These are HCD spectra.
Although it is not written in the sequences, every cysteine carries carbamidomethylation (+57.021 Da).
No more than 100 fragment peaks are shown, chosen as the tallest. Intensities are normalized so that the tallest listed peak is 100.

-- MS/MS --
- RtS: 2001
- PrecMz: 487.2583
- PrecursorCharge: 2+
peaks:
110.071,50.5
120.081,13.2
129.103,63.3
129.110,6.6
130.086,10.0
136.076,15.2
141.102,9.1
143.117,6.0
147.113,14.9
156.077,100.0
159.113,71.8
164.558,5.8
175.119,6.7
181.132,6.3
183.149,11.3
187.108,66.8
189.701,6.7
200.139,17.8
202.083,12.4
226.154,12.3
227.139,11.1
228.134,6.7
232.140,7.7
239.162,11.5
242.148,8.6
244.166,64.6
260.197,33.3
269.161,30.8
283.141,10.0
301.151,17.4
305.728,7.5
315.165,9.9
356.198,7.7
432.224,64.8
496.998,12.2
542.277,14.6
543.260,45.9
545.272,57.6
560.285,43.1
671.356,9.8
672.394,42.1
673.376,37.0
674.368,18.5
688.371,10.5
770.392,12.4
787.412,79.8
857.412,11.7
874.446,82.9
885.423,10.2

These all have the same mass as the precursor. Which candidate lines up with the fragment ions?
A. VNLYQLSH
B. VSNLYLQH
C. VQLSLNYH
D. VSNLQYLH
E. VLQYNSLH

D

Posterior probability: 99%
Peaks accounted for: 156.08 y1, 269.16 y2, 432.22 y3, 560.29 y4, 673.38 y5, 787.41 y6, 874.45 y7, 187.11 b2, 301.15 b3, 542.28 y4-18, 543.26 y4-17, 770.39 y6-17, 857.41 y7-17, 283.14 b3-18, 159.11 a2, 200.14 int(NL-28), 202.08 int(SN), 228.13 int(NL), 242.15 int(LQ), 315.17 int(SNL), 110.07 imm(H), 136.08 imm(Y)